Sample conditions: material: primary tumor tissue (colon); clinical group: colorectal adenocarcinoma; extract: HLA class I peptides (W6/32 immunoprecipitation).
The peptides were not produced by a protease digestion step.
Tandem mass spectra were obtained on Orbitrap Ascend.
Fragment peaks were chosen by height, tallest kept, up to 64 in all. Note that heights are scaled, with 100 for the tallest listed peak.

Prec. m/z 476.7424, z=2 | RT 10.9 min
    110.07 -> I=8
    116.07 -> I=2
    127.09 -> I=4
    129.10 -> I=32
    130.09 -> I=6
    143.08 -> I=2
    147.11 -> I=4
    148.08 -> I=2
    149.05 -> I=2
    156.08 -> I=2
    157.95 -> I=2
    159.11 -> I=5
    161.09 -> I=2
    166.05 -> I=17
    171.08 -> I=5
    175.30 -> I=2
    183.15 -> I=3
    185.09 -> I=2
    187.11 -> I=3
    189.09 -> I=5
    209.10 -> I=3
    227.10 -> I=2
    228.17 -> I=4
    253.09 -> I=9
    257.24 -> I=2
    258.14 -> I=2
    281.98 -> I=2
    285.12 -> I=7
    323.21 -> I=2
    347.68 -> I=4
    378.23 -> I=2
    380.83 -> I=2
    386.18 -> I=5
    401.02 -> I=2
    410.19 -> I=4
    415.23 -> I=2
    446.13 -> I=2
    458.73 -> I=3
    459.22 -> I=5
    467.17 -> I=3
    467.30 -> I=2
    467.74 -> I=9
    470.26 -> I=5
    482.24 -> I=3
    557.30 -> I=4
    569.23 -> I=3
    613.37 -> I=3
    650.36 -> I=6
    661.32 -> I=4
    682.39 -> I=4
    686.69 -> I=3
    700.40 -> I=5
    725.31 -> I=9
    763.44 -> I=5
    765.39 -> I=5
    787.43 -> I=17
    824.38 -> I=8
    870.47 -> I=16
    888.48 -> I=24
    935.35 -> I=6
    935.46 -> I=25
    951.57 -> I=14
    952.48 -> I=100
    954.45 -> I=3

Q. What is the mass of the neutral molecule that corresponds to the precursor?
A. 951.470 Da, found by subtracting 1.00728 from the m/z and multiplying the difference by 2.

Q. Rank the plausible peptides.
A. KVKEAGSSM[+15.9949]
Assignment confidence: very strong

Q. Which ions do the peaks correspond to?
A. 166.05 is y1; 189.09 is y2-CH4SO; 228.17 is b2; 253.09 is y2; 467.30 is b4-H2O; 467.74 is parent-H2O 2+; 613.37 is b6; 661.32 is y7-CH4SO; 682.39 is b7-H2O; 700.40 is b7; 725.31 is y7; 787.43 is b8; 824.38 is y8; 952.48 is parent
Likely co-fragmented peptide: SVAHSPPEK/2 at m/z 476.25, with 147.11 is y1; 187.11 is b2; 258.14 is b3; 470.26 is y4; 482.24 is b5; 557.30 is y5; 765.39 is y7